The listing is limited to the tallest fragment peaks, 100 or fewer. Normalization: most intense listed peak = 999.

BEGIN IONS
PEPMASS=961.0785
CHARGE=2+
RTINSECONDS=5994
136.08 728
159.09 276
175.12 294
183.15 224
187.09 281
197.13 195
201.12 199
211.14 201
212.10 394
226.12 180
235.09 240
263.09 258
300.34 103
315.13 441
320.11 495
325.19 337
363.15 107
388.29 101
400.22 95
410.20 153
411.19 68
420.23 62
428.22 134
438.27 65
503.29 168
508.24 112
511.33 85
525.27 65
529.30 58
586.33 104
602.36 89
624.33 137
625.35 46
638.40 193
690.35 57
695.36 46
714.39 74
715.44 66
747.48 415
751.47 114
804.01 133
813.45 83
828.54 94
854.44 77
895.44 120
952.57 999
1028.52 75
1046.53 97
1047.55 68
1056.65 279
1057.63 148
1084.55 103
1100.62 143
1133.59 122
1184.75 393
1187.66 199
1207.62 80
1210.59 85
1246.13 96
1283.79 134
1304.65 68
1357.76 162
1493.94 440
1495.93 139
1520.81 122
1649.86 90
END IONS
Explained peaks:
175.12  y1
503.29  y5
602.36  y6
715.44  y7
828.54  y8
1056.65  y10
1184.75  y11
1283.79  y12
1493.94  y14
747.48  y14²⁺
804.01  y15²⁺
315.13  b3
428.22  b4
525.27  b5
410.20  b4-H2O
411.19  b4-NH3
508.24  b5-NH3
400.22  a4
952.57  precursor-NH3²⁺
Best match: QGELPLVKEVLLVALGSR, near certain
Modified residues: none | Calculated mass: 1920.1408 Da | Bond coverage: 11 of 17
Likely interfering peptide: MMGAPNLIADSMEYGLSYSVISYLKK (3+, m/z 961.15): b2 263.09, b3 320.11, y3 388.29, y6 751.47, y10 1187.66

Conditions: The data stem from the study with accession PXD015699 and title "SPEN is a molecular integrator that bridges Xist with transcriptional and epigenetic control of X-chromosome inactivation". Sample source (organism): Mus musculus. Sample details: material: nuclear extract; extract: GFP-trap immunoprecipitate. Proteins were proteolysed with trypsin. Fragmentation by HCD; spectra measured on Q Exactive HF-X.